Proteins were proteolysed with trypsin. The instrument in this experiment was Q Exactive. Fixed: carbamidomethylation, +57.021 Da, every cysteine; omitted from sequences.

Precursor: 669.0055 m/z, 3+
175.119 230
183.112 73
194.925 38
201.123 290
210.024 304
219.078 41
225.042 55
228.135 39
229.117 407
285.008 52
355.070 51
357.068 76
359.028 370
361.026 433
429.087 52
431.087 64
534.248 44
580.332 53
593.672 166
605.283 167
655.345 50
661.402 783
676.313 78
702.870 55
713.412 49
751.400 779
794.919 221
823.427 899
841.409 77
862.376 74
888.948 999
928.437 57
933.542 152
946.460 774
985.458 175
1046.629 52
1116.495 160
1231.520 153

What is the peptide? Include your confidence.
IDMGSPNMNLRDPILYR
Est. probability: 99%

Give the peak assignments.
175.119 = y1+, 201.123 = a2+, 228.135 = int. NL, 229.117 = b2+, 580.332 = y9++, 661.402 = y5+, 702.870 = y11++, 751.400 = y12++, 794.919 = y13++, 823.427 = y14++, 888.948 = y15++, 946.460 = y16++

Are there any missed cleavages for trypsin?
Yes: after R11 (1 in all).

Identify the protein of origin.
Glutamine--tRNA ligase (glnS, Q9I2U8), residues 178 to 194.

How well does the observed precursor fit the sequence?
+1.3 ppm, based on a calculated m/z of 669.0046.

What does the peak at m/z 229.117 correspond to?
At m/z 229.117: b2+, corresponding to the first 2 residues (ID), charge 1+.